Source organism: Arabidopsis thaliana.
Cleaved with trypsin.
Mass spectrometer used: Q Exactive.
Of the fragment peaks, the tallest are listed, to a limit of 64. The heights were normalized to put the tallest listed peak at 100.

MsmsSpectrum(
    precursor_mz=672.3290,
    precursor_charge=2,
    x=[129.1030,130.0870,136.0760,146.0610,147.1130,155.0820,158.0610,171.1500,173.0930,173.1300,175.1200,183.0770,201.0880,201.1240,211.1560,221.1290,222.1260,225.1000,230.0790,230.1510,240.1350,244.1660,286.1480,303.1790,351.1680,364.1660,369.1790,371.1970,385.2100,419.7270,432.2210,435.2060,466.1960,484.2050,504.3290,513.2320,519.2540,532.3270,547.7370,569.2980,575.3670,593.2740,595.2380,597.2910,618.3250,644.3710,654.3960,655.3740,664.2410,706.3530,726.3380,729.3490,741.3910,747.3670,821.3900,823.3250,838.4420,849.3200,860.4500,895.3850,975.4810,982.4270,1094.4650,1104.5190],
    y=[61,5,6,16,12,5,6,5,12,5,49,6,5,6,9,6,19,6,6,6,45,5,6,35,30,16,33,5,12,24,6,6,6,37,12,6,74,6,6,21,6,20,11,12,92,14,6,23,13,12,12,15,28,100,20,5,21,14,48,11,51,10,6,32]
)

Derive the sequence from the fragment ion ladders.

Neutral mass 1342.643 Da (precursor m/z 672.3290, 2+).

y ladder, starting at 19.018 for water plus a proton, read from the C-terminus:
y1 175.1200: +156.1022 = R
y2 303.1790: +128.0590 = Q
y3 432.2210: +129.0420 = E
y4 519.2540: +87.0330 = S
y5 618.3250: +99.0710 = V
y6 747.3670: +129.0420 = E
y7 860.4500: +113.0830 = L/I
y8 975.4810: +115.0310 = D
y9 1104.5190: +129.0380 = E
Beyond the last y ion, up to the whole peptide (MH+): 239.13 = an open gap

b ladder from the N-terminus, baseline proton = 1.007:
b(n) 240.1350: +239.1277 = an open gap
b(n) 369.1790: +129.0440 = E
b(n) 484.2050: +115.0260 = D
b(n) 597.2910: +113.0860 = L/I
b(n) 726.3380: +129.0470 = E

From these steps alone: [239.1277]EDLEVSEQR. L is written for L/I.

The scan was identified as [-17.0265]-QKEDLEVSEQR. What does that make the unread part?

239.1277 Da is [-17.0265]-QK, whose residues add up to 239.127.
The peptide's calculated mass is 1342.636 Da.

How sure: 99%
Peak identities: 175.1200 -> y1, 222.1260 -> b2-H2O, 240.1350 -> b2, 286.1480 -> y2-NH3, 303.1790 -> y2, 351.1680 -> b3-H2O, 369.1790 -> b3, 432.2210 -> y3, 466.1960 -> b4-H2O, 484.2050 -> b4, 519.2540 -> y4, 569.2980 -> a5, 597.2910 -> b5, 618.3250 -> y5, 726.3380 -> b6, 729.3490 -> y6-H2O, 747.3670 -> y6, 860.4500 -> y7, 975.4810 -> y8, 1104.5190 -> y9